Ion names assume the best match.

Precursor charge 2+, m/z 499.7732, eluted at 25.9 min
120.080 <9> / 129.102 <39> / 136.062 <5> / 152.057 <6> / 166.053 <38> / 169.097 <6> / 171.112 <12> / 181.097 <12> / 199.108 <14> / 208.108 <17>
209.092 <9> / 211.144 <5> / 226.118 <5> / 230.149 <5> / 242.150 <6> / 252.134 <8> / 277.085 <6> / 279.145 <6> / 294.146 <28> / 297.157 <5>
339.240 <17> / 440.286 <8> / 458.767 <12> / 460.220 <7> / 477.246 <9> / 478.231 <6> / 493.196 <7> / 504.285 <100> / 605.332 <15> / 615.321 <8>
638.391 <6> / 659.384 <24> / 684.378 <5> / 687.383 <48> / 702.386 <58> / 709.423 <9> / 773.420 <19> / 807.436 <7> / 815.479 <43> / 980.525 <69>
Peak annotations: 166.05 is y1; 169.10 is int PA; 171.11 is int PT-CO; 181.10 is int PT-H2O; 199.11 is int PT; 208.11 is b2-H2O; 209.09 is b2-NH3; 211.14 is int PL; 226.12 is b2; 230.15 is y2-CH4SO; 279.15 is b3-H2O; 294.15 is y2; 297.16 is b3; 339.24 is int PLK; 440.29 is y4-CH4SO; 477.25 is b5-H2O; 478.23 is b5-NH3; 504.29 is y4; 605.33 is y5; 638.39 is y6-CH4SO; 684.38 is y6-H2O; 687.38 is b7-H2O; 702.39 is y6; 709.42 is y7-CH4SO; 773.42 is y7; 815.48 is b8-H2O
Top hit: QPAPTPLKM(ox) (confidence 0.99)
Precursor error: +5.2 ppm | Cleavages seen: 6 of 8 | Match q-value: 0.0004 | Observed mass: 997.532 Da

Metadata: Sample source (organism): Homo sapiens. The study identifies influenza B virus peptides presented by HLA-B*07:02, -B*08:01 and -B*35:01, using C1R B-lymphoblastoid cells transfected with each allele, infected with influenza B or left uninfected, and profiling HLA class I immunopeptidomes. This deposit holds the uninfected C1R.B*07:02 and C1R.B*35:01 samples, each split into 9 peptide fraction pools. The sample: strain: C1R.B*35:01; material: B-lymphoblastoid cells; genotype: transfected with HLA-B*35:01; treatment: uninfected; extract: HLA class I peptides immunopurified with W6/32 antibody; fraction: pool 5. Data were acquired on peptides that had not been treated with a protease. Acquisition was done on Q Exactive.